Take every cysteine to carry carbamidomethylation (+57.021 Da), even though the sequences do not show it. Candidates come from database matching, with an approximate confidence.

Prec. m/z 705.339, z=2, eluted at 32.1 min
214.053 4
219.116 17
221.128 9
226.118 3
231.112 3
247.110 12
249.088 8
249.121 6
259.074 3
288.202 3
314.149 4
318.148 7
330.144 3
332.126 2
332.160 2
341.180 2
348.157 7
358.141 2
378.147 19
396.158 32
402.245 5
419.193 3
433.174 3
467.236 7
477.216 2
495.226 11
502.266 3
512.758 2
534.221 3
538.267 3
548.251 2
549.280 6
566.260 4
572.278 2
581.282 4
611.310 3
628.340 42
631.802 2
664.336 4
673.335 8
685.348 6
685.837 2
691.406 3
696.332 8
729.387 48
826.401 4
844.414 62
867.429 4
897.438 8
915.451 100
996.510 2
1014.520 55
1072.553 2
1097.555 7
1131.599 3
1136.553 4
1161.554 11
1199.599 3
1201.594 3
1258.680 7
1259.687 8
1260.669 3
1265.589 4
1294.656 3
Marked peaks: internal M(ox)V-CO at 219.12; a2+ at 221.13; b2-H2O+ at 231.11; internal M(ox)V at 247.11; internal TM(ox) at 249.09; b2+ at 249.12; y2+ at 288.20; internal M(ox)VA at 318.15; internal TM(ox)V-H2O at 330.14; b3-CH4SO+ at 332.16; internal TM(ox)V at 348.16; b3-H2O+ at 378.15; b3+ at 396.16; y3+ at 402.25; internal TM(ox)VA at 419.19; internal M(ox)VAD at 433.17; b4-H2O+ at 477.22; b4+ at 495.23; b5-CH4SO+ at 502.27; a5+ at 538.27; b5-H2O+ at 548.25; y10-CH4SO++ at 549.28; b5+ at 566.26; y10-H2O++ at 572.28; y10++ at 581.28; y5-NH3+ at 611.31; y5+ at 628.34; y11++ at 631.80; prec-CH4SO++ at 673.34; prec-H2O++ at 696.33; y6+ at 729.39; y7-H2O+ at 826.40; y7+ at 844.41; y8-H2O+ at 897.44; y8+ at 915.45; y9-H2O+ at 996.51; y9+ at 1014.52; y10-CH4SO+ at 1097.56; y10+ at 1161.55
Putative IDs:
1. FTM(ox)VADTPENLR, near certain, 99%
Explained intensity: 86%
Backbone bonds with an ion: 9 of 11
Protein match: LIM and SH3 domain protein 1 (LASP1, Q14847)
Position in protein: 62-73
Neutral mass: 1408.663 Da
Order taken from the database: P8-E9, L11-R12

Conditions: The sample was prepared from Homo sapiens. Experimental condition: strain: BT-474; material: cultured breast cancer cells; extract: full proteome, hydrophilic strong anion exchange fractionation; fraction: 9. Dissociation method: HCD.